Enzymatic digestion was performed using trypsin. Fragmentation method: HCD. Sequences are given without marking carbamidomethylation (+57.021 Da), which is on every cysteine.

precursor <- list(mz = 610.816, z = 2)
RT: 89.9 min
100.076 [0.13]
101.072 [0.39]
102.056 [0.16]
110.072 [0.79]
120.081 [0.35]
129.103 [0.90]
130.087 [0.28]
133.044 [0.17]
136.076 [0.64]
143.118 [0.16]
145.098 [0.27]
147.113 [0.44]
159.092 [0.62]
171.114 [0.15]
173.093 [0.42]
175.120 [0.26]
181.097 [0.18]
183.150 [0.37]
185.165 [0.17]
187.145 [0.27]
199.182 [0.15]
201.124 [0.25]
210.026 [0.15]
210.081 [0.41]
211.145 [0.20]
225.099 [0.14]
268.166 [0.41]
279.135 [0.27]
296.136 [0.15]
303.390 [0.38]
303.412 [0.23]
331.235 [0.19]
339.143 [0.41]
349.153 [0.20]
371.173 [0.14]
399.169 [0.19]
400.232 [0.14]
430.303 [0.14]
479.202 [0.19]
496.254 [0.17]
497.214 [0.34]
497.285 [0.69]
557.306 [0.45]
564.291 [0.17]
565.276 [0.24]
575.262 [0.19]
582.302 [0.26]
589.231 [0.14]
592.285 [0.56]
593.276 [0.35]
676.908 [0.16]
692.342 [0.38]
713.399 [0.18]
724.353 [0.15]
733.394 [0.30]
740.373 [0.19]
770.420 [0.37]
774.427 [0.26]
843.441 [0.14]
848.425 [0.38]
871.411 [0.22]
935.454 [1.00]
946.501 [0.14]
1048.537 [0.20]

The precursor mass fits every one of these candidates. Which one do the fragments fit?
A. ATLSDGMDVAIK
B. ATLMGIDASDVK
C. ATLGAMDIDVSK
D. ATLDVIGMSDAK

Candidate A: ATLSDGMDVAIK.

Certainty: 0.99
Assigned peaks:
  129.10 y1-H2O
  130.09 y1-NH3
  145.10 a2
  147.11 y1
  173.09 b2
  268.17 b3-H2O
  331.24 y3
  430.30 y4
  733.39 y7
  848.43 y8
  935.45 y9
  1048.54 y10